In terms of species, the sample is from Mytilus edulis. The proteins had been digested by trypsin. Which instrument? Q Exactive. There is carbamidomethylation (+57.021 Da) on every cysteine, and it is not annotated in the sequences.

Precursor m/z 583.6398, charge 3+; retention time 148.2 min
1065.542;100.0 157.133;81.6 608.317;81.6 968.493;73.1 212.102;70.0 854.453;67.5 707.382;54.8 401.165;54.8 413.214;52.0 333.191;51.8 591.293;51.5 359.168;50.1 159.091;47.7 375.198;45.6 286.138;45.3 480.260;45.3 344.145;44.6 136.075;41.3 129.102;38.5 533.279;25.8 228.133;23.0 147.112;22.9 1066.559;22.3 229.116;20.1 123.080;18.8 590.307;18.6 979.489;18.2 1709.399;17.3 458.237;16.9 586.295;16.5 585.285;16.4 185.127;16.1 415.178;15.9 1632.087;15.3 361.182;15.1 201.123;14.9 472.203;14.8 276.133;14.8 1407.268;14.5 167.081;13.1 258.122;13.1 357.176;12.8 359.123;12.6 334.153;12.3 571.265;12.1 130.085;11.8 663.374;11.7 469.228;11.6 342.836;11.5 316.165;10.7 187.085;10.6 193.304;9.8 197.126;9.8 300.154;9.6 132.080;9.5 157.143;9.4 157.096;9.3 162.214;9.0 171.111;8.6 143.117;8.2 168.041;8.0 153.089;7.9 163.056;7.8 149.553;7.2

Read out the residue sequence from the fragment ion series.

From precursor m/z 583.6398 and charge 3+, the neutral mass comes to 1747.898 Da.

y-ion ladder, read starting at the C-terminus, from H2O plus a proton (19.018):
y1 147.112: +128.094 = K
y2 333.191: +186.079 = W
y3 480.260: +147.069 = F
y4 608.317: +128.057 = Q
y5 707.382: +99.065 = V
y6 854.453: +147.071 = F
y7 968.493: +114.040 = N
y8 1065.542: +97.049 = P
What remains between the final y ion and the whole peptide (MH+)? 683.36 = a gap (residues unknown)

b series, read from the N-terminus, beginning at a proton (1.007):
b2 185.127: +184.120 = a gap that may be A + L/I (this step gives no order)
b3 300.154: +115.027 = D
b4 415.178: +115.024 = D
b6 585.285: +170.107 = a gap that may be A + V, or G + L/I (this step gives no order)

Joining the ladders at b 585.285 and y 1065.542: 99.09 = V

These steps get as far as <gap 184.120>DD<gap 170.107>VPNFVQFWK, leaving the gaps open.

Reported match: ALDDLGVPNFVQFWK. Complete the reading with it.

184.120 = AL (calculated 184.121)
170.107 = LG (calculated 170.106)
The whole peptide comes to 1747.893 Da, against 1747.898 measured.

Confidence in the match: 99%
Fragment ions:
| m/z | ion |
|---|---|
| 129.10 | y(1)-18 |
| 130.09 | y(1)-17 |
| 143.12 | LG-28 internal |
| 147.11 | y(1) |
| 157.10 | GV internal |
| 157.13 | a(2) |
| 159.09 | immonium W |
| 171.11 | LG internal |
| 185.13 | b(2) |
| 197.13 | VP internal |
| 201.12 | LD-28 internal |
| 212.10 | PN internal |
| 228.13 | VQ internal |
| 229.12 | LD internal |
| 276.13 | QF internal |
| 286.14 | DLG internal |
| 300.15 | b(3) |
| 316.17 | y(2)-17 |
| 333.19 | y(2) |
| 334.15 | FW internal |
| 344.15 | LDD internal |
| 359.17 | PNF internal |
| 361.18 | NFV internal |
| 375.20 | FVQ internal |
| 401.17 | DDLG internal |
| 415.18 | b(4) |
| 458.24 | VPNF internal |
| 480.26 | y(3) |
| 533.28 | y(8)(2+) |
| 585.29 | b(6) |
| 586.30 | PNFVQ internal |
| 590.31 | y(4)-18 |
| 591.29 | y(4)-17 |
| 608.32 | y(4) |
| 707.38 | y(5) |
| 854.45 | y(6) |
| 968.49 | y(7) |
| 1065.54 | y(8) |